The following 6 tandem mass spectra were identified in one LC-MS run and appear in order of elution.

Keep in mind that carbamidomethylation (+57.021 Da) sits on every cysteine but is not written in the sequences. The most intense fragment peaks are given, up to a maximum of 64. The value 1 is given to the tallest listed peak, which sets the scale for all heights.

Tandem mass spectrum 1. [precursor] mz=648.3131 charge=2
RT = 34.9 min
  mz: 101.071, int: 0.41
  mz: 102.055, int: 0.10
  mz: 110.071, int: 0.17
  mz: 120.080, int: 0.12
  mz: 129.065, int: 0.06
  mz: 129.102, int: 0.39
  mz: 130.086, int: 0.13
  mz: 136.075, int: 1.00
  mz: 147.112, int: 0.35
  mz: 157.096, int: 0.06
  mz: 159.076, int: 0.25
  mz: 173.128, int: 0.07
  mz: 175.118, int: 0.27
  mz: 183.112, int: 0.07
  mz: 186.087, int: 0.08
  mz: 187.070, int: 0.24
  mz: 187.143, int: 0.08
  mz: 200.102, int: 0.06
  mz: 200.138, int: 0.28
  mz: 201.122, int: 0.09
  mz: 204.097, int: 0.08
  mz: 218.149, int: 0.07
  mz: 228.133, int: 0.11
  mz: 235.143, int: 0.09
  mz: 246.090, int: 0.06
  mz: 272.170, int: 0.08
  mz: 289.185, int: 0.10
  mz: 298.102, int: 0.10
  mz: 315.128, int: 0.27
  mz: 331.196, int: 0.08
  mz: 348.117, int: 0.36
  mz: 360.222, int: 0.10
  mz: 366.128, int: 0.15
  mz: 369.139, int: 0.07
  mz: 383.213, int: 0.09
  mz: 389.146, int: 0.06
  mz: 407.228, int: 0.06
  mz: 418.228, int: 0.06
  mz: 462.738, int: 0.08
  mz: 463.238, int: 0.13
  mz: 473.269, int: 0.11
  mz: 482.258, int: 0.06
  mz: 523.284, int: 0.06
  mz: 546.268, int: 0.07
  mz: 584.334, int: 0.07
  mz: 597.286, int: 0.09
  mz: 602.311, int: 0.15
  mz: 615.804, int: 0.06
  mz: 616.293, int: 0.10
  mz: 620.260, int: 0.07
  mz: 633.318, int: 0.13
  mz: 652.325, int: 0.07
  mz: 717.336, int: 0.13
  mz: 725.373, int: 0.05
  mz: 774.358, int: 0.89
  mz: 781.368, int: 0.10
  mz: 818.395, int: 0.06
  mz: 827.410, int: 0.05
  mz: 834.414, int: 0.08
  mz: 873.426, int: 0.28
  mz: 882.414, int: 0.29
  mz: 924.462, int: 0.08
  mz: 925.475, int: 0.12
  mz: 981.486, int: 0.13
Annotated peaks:
ion	m/z
y1 +K	147.11
y2 +A	218.15
y3 +A	289.19
y4 +A	360.22
y5 +Y	523.28
y6 +E	652.33
y7 +E	781.37
y8 +T	882.41
y9 +V	981.49
b2 +DA	187.07
b3 +Q	315.13
y1-H2O	129.10
y1-NH3	130.09
y2-H2O	200.14
y2-NH3	201.12
y10-H2O^2+	546.27
b3-NH3	298.10
a2	159.08
immonium Q	101.07
immonium E	102.06
immonium Y	136.08
Peptide call: DAQVTEEYAAAK
How sure: 90%
Modified residues: none; Chemical formula: C55H86N14O22; Error: +5.8 ppm; Share of listed intensity explained: 47%; Bonds covered: 10 of 11; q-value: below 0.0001; Source protein: Si:dkey-29p10.4 (si:dkey-29p10.4, A0A671X430); Position in protein: 238-249

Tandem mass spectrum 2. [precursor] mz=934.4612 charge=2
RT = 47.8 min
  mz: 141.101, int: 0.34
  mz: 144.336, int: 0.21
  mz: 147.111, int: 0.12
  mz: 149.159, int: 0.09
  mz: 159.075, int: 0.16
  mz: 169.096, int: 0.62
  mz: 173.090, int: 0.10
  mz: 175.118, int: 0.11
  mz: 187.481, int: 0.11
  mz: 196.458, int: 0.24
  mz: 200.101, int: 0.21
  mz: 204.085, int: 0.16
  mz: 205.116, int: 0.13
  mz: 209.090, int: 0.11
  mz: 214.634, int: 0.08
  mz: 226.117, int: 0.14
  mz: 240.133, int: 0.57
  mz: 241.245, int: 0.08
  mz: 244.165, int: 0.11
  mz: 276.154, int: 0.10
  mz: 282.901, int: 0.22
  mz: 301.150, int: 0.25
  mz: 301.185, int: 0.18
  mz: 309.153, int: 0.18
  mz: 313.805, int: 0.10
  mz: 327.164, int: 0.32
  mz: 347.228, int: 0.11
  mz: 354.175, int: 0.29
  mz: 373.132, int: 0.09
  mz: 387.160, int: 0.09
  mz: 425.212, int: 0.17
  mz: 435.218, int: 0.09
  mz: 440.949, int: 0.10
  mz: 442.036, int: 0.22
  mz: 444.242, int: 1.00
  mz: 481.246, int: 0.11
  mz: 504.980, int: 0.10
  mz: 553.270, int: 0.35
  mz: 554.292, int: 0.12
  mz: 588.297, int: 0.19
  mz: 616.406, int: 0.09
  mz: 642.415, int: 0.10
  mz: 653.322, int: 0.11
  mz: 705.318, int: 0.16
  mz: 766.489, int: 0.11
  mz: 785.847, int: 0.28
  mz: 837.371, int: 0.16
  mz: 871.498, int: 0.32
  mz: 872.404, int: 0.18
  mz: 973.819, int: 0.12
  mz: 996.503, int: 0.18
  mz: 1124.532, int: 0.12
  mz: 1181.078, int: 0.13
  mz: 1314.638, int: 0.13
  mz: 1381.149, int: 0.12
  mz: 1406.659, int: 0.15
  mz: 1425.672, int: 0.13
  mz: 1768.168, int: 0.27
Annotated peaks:
ion	m/z
y2 +SV	205.12
y3 +A	276.15
y5 +PA	444.24
y10	996.50
b2 +QA	200.10
b3 +T	301.15
b9	872.40
y6-H2O	554.29
b7-H2O	653.32
b14-H2O	1406.66
int. PAA	240.13
int. PAAS	327.16
int. PQQ	354.18
int. PQQA	425.21
int. PQQAQ	553.27
Peptide call: QATPTTASNPQQAQPAASV
How sure: 90%
Modified residues: none; Chemical formula: C77H126N24O30; Error: +0.4 ppm; Share of listed intensity explained: 38%; Bonds covered: 6 of 18; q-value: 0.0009; Source protein: Lysine-specific histone demethylase (KDM1A, A0A671V9X6); Position in protein: 840-858

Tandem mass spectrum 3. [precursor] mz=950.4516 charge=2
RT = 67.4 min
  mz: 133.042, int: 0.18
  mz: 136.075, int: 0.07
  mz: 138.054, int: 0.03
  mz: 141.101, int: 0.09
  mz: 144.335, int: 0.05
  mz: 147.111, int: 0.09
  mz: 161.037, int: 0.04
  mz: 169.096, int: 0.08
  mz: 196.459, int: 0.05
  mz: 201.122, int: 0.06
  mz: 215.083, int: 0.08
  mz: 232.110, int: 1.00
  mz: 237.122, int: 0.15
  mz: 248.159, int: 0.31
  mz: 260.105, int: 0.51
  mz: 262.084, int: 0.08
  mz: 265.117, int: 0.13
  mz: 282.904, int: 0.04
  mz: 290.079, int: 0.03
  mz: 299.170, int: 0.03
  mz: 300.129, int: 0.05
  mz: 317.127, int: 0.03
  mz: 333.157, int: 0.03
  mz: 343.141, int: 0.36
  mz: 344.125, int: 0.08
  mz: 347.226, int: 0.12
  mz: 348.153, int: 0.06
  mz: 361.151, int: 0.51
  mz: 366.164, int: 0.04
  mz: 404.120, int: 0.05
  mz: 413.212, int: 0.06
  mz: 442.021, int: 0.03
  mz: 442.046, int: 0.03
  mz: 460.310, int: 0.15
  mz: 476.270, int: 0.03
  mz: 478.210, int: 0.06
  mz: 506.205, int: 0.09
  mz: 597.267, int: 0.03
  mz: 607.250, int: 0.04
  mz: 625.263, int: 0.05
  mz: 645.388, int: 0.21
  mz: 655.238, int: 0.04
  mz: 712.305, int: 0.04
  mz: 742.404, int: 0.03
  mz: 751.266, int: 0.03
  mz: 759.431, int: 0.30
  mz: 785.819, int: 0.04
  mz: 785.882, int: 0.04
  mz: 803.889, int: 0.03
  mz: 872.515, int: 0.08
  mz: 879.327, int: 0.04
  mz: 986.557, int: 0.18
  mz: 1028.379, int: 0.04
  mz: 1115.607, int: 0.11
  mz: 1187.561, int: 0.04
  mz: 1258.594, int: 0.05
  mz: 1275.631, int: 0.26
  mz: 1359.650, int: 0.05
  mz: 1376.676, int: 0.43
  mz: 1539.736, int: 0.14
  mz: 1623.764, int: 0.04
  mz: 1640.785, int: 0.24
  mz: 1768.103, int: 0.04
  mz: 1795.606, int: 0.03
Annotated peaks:
ion	m/z
y1 +K	147.11
y2 +T	248.16
y3 +V	347.23
y4 +L	460.31
y6 +GQ	645.39
y7 +N	759.43
y8 +I	872.52
y9 +N	986.56
y10 +E	1115.61
y11 +C	1275.63
y12 +T	1376.68
y13 +Y	1539.74
y14 +T	1640.79
b2 +CV	260.11
b3 +T	361.15
b5 +YT	625.26
b8 +CEN	1028.38
y7-NH3	742.40
y11-NH3	1258.59
y12-NH3	1359.65
y14-NH3	1623.76
b3-H2O	343.14
b4-H2O	506.21
b5-H2O	607.25
a1	133.04
a2	232.11
a3	333.16
a5	597.27
int. VT	201.12
int. TY-CO	237.12
int. TC	262.08
int. TY	265.12
int. CE	290.08
int. GQL	299.17
int. NGQ	300.13
int. TYT-H2O	348.15
int. TYT	366.16
int. CEN	404.12
int. INGQ	413.21
immonium Y	136.08
Peptide call: CVTYTCENINGQLVTK
How sure: 99%
Modified residues: only the fixed ones; Chemical formula: C79H130N22O28S2; Error: +1.1 ppm; Share of listed intensity explained: 86%; Bonds covered: 13 of 15; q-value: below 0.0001; Source protein: Uncharacterized protein (A0A671UBK6); Position in protein: 891-906

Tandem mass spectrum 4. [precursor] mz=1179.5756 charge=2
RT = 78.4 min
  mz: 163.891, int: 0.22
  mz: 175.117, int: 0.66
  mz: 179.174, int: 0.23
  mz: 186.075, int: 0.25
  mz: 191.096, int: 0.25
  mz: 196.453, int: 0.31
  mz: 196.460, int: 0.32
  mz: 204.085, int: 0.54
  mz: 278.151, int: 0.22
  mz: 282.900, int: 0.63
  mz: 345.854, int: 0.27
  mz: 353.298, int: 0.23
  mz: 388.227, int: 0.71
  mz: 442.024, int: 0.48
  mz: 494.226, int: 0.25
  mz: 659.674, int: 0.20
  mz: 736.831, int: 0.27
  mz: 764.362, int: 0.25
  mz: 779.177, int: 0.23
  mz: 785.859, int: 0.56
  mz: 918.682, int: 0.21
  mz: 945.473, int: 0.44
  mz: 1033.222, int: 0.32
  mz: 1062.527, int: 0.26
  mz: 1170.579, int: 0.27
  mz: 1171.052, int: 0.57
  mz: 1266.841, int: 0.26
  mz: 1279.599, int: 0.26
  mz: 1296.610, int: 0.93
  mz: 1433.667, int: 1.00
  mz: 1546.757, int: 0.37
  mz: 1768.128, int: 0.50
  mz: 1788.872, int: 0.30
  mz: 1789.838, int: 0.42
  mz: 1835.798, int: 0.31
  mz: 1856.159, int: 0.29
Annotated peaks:
ion	m/z
y1 +R	175.12
y3 +NV	388.23
y8	945.47
y11 +STY	1296.61
y12 +H	1433.67
y13 +L	1546.76
y15 +NQ	1788.87
b9	1062.53
b13^2+	764.36
y11-NH3	1279.60
p-H2O^2+	1170.58
p-NH3^2+	1171.05
Peptide call: LNDQVNQLHSTYNSLQDNVR
How sure: 90%
Modified residues: none; Chemical formula: C98H156N32O36; Error: +0.3 ppm; Share of listed intensity explained: 44%; Bonds covered: 8 of 19; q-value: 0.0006; Source protein: Envoplakin a (evpla, A0A671YGU6); Position in protein: 1246-1265

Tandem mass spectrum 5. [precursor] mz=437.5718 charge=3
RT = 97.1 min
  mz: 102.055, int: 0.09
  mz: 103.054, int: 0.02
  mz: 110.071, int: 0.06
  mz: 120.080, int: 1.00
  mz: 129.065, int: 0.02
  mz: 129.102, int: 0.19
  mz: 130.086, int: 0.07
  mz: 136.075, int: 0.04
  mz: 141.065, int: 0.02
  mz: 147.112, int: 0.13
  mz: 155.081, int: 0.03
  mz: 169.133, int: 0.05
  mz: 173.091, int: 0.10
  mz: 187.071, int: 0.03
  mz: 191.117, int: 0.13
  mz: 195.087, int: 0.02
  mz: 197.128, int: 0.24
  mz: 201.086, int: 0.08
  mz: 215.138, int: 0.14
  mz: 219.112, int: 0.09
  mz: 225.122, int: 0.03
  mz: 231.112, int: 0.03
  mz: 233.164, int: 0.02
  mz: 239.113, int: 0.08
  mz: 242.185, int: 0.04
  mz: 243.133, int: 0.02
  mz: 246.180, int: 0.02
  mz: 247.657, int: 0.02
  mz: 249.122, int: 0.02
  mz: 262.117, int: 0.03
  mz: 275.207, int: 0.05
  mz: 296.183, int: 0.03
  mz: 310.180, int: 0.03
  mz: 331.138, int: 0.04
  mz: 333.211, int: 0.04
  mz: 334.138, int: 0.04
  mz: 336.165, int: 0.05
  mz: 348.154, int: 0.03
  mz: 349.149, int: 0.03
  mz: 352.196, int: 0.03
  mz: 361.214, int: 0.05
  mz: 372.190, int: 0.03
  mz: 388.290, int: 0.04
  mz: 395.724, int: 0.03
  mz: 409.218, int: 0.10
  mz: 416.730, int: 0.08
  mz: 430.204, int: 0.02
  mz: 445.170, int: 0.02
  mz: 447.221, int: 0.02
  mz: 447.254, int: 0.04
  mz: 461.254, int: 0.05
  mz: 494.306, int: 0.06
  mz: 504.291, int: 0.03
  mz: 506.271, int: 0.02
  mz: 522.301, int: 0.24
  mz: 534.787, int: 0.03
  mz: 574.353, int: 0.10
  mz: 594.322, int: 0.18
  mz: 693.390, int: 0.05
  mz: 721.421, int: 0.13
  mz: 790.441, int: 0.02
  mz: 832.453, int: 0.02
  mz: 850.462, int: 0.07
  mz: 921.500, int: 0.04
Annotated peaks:
ion	m/z
y1 +K	147.11
y2 +K	275.21
y3 +L	388.29
y5 +GE	574.35
y6 +F	721.42
y6^2+	361.21
y7 +E	850.46
y8 +A	921.50
y8^2+	461.25
y9^2+ +F	534.79
b2 +EL	243.13
y1-H2O	129.10
y1-NH3	130.09
y7-H2O	832.45
y7-H2O^2+	416.73
b2-H2O	225.12
b3-H2O	372.19
a1	102.06
a2	215.14
int. AE-CO	173.09
int. GE	187.07
int. FA-CO	191.12
int. AE	201.09
int. FA	219.11
int. LK	242.19
int. EFG	334.14
int. FAE	348.15
int. FGEL	447.22
immonium F	120.08
Peptide call: ELFAEFGELKK
How sure: 99%
Modified residues: none; Chemical formula: C62H95N13O18; Error: +1.3 ppm; Share of listed intensity explained: 62%; Bonds covered: 8 of 10; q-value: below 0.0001; Source protein: RRM domain-containing protein (LOC115591047, A0A671TNQ9); Position in protein: 119-129
Likely interfering peptide: THLGLPVFNSVK, 3+, precursor 437.92. Ions: b2 239.11, y2 246.18, y3 333.21, b3 352.20, b4 409.22, y4 447.25, b5 522.30, y5 594.32, y6 693.39, y7 790.44

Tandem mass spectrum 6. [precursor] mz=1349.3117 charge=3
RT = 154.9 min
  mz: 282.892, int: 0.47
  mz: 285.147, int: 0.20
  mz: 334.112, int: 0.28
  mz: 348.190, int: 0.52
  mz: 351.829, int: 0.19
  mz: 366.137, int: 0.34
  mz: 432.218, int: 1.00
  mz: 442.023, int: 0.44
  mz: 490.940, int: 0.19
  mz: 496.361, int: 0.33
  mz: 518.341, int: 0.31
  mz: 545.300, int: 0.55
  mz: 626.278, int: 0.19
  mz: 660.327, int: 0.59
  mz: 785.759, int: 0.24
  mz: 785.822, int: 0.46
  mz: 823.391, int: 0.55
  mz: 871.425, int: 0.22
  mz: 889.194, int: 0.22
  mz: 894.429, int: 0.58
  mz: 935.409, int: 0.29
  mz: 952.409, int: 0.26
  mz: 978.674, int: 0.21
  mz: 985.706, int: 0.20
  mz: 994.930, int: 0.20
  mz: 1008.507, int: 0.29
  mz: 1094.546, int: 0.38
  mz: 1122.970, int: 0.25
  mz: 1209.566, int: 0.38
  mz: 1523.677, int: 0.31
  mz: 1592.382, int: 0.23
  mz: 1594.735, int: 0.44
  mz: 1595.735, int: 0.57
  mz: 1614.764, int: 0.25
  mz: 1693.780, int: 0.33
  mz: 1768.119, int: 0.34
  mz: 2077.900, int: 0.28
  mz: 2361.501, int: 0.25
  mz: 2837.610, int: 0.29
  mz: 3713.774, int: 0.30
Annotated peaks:
ion	m/z
y4	432.22
y5 +I	545.30
y6 +D	660.33
y7 +Y	823.39
y8 +A	894.43
y10 +SL	1094.55
y11 +D	1209.57
y14 +NEA	1523.68
y15 +A	1594.74
y16 +V	1693.78
b3 +SFI	348.19
b9	952.41
y15 isotope	1595.74
Peptide call: SFIMGTDEAMESELGLGELAGLTVANEADSLAYDIGNNK
How sure: 90%
Modified residues: none; Chemical formula: C172H273N43O65S2; Error: +7.7 ppm; Share of listed intensity explained: 47%; Bonds covered: 12 of 38; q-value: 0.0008; Source protein: Striatin (STRN, A0A671UC45); Position in protein: 417-455

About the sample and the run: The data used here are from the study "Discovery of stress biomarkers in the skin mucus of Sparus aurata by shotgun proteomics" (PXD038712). Taxon: Sparus aurata. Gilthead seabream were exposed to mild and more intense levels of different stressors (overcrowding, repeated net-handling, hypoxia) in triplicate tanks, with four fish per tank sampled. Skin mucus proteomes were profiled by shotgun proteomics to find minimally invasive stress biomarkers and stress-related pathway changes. The sample: material: skin mucus; treatment: hypoxia. Proteolysis: trypsin. The experiment used Q Exactive as its mass spectrometer.